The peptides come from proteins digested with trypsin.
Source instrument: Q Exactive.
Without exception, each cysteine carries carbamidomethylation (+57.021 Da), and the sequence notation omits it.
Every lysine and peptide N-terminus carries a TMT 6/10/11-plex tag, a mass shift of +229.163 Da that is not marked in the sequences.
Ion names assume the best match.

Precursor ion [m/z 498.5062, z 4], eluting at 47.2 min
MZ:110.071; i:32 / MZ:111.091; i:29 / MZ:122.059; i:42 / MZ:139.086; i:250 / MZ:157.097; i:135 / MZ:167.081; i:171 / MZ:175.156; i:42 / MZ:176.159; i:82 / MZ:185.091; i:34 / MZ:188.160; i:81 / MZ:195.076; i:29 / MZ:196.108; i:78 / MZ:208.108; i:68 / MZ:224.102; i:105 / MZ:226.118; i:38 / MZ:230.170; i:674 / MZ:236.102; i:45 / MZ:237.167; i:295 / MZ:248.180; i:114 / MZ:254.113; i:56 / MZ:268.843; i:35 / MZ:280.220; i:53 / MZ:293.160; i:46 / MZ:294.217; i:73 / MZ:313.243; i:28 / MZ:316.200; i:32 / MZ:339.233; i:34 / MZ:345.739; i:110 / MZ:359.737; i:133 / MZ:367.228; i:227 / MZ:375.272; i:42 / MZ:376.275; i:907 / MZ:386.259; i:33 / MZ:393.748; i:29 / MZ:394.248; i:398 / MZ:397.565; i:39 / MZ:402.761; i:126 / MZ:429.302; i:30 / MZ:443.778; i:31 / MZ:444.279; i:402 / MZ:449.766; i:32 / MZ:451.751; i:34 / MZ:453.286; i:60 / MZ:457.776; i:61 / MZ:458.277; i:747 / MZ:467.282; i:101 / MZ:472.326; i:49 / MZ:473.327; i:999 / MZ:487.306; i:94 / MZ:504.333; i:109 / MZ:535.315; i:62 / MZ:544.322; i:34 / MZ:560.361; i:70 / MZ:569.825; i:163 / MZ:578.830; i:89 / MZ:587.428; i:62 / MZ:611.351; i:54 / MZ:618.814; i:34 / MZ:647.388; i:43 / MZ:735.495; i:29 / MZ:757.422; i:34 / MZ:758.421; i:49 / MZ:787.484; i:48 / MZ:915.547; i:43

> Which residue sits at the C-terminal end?
K (lysine).

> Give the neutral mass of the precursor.
(m/z − 1.00728) × 4 = 1989.996 Da.

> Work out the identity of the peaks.
y1 (376.275), y2 (473.327), y2++ (237.167), y3 (560.361), b1 (587.428), b1++ (294.217), b2++ (359.737), b3-H3PO4 (787.484), b3-H3PO4++ (394.248), b4-H3PO4 (915.547), b4-H3PO4++ (458.277), b6-H3PO4++ (535.315), b7-H3PO4++ (618.814), internal PS-CO (157.097), internal PS-H2O (167.081), internal PS (185.091), internal QP (226.118), whole tag (230.170)

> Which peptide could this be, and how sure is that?
KMS(+79.97)QPGS(+79.97)PSPK
Match confidence: probable